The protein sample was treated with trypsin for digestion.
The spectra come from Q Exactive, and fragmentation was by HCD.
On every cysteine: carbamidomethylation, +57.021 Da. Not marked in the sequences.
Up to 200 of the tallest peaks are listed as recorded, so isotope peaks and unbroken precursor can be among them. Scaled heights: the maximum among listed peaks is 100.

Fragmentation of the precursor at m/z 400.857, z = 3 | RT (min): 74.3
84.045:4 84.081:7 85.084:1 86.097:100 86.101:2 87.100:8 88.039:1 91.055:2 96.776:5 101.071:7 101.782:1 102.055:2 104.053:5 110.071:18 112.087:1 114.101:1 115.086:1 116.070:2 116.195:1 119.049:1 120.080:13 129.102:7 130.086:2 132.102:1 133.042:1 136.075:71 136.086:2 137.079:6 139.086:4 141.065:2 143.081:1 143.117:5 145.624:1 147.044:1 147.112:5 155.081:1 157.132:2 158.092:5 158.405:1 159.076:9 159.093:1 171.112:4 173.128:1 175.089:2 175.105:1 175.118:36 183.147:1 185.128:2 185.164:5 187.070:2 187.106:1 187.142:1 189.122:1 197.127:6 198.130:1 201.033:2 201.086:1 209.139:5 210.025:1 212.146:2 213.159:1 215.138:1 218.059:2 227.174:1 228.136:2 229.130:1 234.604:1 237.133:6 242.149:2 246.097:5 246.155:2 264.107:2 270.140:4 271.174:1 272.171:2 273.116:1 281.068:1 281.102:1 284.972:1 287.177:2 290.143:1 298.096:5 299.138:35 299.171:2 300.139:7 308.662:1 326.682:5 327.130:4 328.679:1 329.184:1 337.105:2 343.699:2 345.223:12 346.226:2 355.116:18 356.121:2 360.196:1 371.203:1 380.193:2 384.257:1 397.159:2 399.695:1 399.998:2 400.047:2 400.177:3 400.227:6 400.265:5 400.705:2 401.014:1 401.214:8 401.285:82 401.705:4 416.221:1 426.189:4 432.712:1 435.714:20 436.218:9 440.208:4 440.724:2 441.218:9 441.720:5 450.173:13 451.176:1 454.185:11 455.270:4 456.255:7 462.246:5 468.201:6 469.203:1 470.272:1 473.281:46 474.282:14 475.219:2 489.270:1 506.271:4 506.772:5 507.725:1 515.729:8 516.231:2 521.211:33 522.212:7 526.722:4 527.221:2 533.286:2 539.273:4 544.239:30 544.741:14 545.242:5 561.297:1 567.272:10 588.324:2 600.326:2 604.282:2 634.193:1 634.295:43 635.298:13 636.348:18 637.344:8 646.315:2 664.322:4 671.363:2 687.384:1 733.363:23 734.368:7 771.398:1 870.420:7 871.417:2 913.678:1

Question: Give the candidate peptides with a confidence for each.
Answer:
#1 LGCHVIACDR | strong, 85%
#2 IGCHVIACDR | very weak, 10%

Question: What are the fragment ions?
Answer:
86.097,immonium L/I
87.100,immonium L/I isotope
88.039,immonium D
110.071,immonium H
112.087,immonium R-NH3
133.042,immonium C(cam)
143.117,a2
157.132,int(IA-CO)
158.092,y1-NH3
159.093,y1-NH3 isotope
171.112,b2
175.118,y1
185.128,int(IA)
185.164,int(VI-CO)
209.139,int(HV-CO)
213.159,int(VI)
218.059,int(GC)
234.604,b4++
237.133,int(HV)
273.116,y2-NH3
290.143,y2
298.096,int(CH)
355.116,int(GCH)
356.121,int(GCH) isotope
435.714,y7++
436.218,y7++ isotope
440.208,a4
450.173,y3
451.176,y3 isotope
454.185,int(GCHV)
468.201,b4
469.203,b4 isotope
515.729,y8++
516.231,y8++ isotope
521.211,y4
522.212,y4 isotope
539.273,a5
544.239,y9++
544.741,y9++ isotope
545.242,y9++ 2nd isotope
567.272,b5
634.295,y5
635.298,y5 isotope
733.363,y6
734.368,y6 isotope
870.420,y7
871.417,y7 isotope

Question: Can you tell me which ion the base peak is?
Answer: For m/z 86.097, the assignment is immonium L/I: the immonium ion of leucine or isoleucine.